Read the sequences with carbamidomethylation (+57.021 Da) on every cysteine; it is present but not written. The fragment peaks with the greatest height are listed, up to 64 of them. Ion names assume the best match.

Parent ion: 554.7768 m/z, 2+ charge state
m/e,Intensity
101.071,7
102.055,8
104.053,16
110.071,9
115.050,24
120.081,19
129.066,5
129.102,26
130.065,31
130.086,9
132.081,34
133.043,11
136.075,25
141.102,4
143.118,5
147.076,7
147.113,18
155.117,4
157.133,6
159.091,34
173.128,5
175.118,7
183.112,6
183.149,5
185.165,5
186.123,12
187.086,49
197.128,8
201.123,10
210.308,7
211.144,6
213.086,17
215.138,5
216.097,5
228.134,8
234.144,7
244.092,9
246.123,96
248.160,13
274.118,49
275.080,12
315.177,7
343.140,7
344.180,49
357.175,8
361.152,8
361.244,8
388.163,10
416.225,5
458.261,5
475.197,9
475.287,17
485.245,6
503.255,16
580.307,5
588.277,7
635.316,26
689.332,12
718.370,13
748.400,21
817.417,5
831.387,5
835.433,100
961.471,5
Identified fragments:
147.113	y1 +K
248.160	y2 +T
361.244	y3 +L
475.287	y4 +N
635.316	y5 +C
748.400	y6 +L
835.433	y7 +S
274.118	b2 +SW
361.152	b3 +S
129.102	y1-H2O
130.086	y1-NH3
458.261	y4-NH3
817.417	y7-H2O
343.140	b3-H2O
246.123	a2
173.128	SL-CO internal
183.112	SL-H2O internal
197.128	LT-H2O internal
201.123	SL internal
215.138	LT internal
228.134	NL internal
275.080	CN internal
388.163	LCN internal
475.197	SLCN internal
133.043	C(cam) immonium
159.091	W immonium
Peptide matches: {"SWSLCNLTK": "very strong, 99%"}
Mods: only the fixed ones | Mass error: +0.7 ppm | Share of listed intensity explained: 53% | Backbone bonds with an ion: 7 of 8 | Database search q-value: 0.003 | Protein match: NPC intracellular cholesterol transporter 2-like (LOC116294092, A0A6P8HY00) | Measured neutral mass: 1107.539 Da | Residues the ladder does not order: S1-W2

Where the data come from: The sample comes from Actinia fragacea. Proteome survey of the sea anemone Actinia fragacea, comparing the venomous nematocyst extract with four tissues (acrorhagi, tentacles, mesenteric filaments, column) and mucus secretion. Nematocysts were isolated from pooled tentacles of specimen batches, and tissues and mucus were dissected from three specimens, to catalogue toxins, antimicrobial peptides and other bioactive proteins. Cleaved with trypsin. The measurements were made on Q Exactive HF.